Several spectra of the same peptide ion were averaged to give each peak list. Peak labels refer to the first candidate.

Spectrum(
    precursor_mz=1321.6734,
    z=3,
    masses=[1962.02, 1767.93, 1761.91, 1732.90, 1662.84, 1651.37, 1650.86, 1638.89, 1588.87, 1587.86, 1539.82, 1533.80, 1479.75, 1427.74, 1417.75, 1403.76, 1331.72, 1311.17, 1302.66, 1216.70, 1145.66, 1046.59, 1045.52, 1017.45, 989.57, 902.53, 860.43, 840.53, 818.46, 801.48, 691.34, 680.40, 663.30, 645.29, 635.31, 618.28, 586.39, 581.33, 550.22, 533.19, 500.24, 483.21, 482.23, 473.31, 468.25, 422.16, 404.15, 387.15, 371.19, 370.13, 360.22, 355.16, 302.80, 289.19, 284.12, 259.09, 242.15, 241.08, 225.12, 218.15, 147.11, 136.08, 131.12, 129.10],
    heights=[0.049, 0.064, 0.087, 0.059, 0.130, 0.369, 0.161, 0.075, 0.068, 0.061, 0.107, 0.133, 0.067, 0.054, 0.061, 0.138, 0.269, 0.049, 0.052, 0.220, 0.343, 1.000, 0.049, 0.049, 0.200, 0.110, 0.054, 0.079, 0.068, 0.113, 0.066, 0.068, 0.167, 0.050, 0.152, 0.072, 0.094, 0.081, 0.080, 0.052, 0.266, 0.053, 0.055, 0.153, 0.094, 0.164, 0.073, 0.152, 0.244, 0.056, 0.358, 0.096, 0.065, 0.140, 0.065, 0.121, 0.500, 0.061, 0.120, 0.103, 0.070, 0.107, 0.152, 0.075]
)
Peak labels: 129.10 is y1-18, 136.08 is Y immonium, 147.11 is y1, 218.15 is y2, 225.12 is b2-17, 241.08 is int EE-18, 242.15 is b2, 259.09 is int EE, 284.12 is int PDA, 289.19 is y3, 355.16 is int PDAA, 360.22 is y4, 371.19 is b3, 387.15 is int QEE, 404.15 is int EEY-18, 422.16 is int EEY, 468.25 is int PDAAI, 473.31 is y5, 482.23 is b4-18, 483.21 is b4-17, 500.24 is b4, 550.22 is int QEEY, 581.33 is int PDAAIL, 586.39 is y6, 635.31 is a5, 645.29 is b5-18, 663.30 is b5, 801.48 is y8, 902.53 is y9, 989.57 is y10, 1017.45 is b9, 1046.59 is y11, 1145.66 is y12, 1216.70 is y13, 1302.66 is y26-17^2, 1311.17 is y26^2, 1331.72 is y14, 1479.75 is b13, 1533.80 is y16, 1650.86 is y33^2, 1651.37 is y33^2+i, 1662.84 is y17, 1761.91 is y18
Assignment: LQEEYPDAAILVHPESPQAIVEMADAVGSTSQLIAAAK (confidence 0.99)
PTMs: none
Formula: C174H280N44O59S
Calculated monoisotopic mass: 3961.9983 Da
Share of listed intensity explained: 82%
Order not shown by the fragments: L1-Q2, P6-A9, I10-V12, P14-I20, M23-A24, S31-Q32

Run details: Taxonomy: Escherichia coli. Acquired with HCD fragmentation.